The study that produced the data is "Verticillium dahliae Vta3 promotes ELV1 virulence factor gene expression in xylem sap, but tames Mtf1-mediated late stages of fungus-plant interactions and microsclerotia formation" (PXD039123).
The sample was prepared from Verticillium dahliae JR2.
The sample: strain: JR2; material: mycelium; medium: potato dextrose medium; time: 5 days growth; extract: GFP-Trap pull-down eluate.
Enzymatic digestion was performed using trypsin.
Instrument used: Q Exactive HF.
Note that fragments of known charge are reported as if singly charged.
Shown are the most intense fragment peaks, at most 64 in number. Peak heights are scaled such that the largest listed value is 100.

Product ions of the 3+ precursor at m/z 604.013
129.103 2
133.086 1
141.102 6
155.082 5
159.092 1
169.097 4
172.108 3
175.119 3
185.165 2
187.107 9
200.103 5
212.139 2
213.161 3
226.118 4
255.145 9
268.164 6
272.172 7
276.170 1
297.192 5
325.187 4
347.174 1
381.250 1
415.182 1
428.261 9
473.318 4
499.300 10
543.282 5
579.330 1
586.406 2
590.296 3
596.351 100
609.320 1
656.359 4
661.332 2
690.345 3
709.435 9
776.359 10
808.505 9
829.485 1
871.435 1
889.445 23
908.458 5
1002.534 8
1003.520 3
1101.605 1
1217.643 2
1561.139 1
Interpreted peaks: 141.102 [PA-CO internal], 169.097 [PA internal], 172.108 [a2], 175.119 [y1], 185.165 [IV-CO internal], 200.103 [b2], 213.161 [IV internal], 226.118 [PAG internal], 255.145 [y2-NH3], 272.172 [y2], 276.170 [FK internal], 325.187 [PAGV internal], 347.174 [b3], 381.250 [VIPA internal], 415.182 [DADI internal], 428.261 [y4], 499.300 [y5], 579.330 [y6-NH3], 590.296 [b5], 596.351 [y6], 661.332 [b6], 709.435 [y7], 776.359 [b7], 808.505 [y8], 871.435 [b8-H2O], 889.445 [b8], 1002.534 [b9], 1101.605 [b10]
Top hit: [Carbamidomethyl]-AAFKDADIIVIPAGVPR
Confidence in the match: 0.70
Other candidates: something else (0.30)
Observed mass: 1809.017 Da